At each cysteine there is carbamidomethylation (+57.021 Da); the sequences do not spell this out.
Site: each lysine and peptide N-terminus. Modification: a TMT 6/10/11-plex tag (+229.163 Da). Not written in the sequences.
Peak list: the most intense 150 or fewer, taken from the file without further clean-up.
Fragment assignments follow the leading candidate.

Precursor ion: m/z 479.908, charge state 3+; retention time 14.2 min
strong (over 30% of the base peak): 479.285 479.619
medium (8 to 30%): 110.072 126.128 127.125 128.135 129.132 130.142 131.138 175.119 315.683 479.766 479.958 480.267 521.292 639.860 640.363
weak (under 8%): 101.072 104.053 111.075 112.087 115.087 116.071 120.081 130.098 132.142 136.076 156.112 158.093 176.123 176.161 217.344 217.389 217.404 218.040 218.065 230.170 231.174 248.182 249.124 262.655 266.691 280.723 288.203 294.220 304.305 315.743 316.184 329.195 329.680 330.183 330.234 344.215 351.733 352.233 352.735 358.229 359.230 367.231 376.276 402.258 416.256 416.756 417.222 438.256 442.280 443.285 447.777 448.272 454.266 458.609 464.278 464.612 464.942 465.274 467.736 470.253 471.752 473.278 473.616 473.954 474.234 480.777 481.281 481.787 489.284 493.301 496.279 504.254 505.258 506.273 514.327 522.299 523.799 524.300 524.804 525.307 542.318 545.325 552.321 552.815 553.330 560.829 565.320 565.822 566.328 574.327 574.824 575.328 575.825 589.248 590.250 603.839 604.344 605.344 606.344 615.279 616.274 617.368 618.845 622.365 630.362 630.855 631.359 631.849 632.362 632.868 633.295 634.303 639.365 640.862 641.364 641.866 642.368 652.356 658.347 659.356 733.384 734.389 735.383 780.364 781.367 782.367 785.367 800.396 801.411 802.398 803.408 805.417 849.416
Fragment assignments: 101.072 is imm. Q | 110.072 is imm. H | 111.075 is imm. H isotope | 112.087 is imm. R-NH3 | 120.081 is imm. F | 126.128 is reporter | 127.125 is reporter | 128.135 is reporter | 129.132 is reporter | 130.142 is reporter | 131.138 is reporter | 132.142 is reporter isotope | 136.076 is imm. Y | 158.093 is y1-NH3 | 175.119 is y1 | 176.123 is y1 isotope | 230.170 is whole tag | 231.174 is whole tag isotope | 329.680 is b3²⁺ | 330.183 is b3²⁺ isotope | 330.234 is a1 | 358.229 is b1 | 359.230 is b1 isotope | 417.222 is y3 | 467.736 is b5²⁺ | 474.234 is precursor-NH3³⁺ | 493.301 is a2 | 504.254 is y4 | 505.258 is y4 isotope | 521.292 is b2 | 522.299 is b2 isotope | 615.279 is y5-H2O | 616.274 is y5-NH3 | 630.362 is a3 | 633.295 is y5 | 634.303 is y5 isotope | 658.347 is b3 | 659.356 is b3 isotope | 780.364 is y6 | 781.367 is y6 isotope | 782.367 is y6 2nd isotope | 805.417 is b4
Possible peptides:
  QYHFESNQR 99%
Elemental formula: C60[13C]4H93N18[15N]O19 | Explained intensity: 35% | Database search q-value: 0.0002 | Protein match: Peroxisomal biogenesis factor 3 (Pex3, Q9JJK4) | Organism: Rattus norvegicus | Neutral mass: 1436.702 Da

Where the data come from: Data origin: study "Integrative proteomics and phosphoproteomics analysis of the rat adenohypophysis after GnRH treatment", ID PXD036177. Taxon: Rattus norvegicus. Conditions of this sample: material: adenohypophysis; multiplexed conditions: negative control and GnRH (gonadorelin) treated. Cleavage enzyme: trypsin. The spectra come from Q Exactive HF, and fragmentation was by HCD.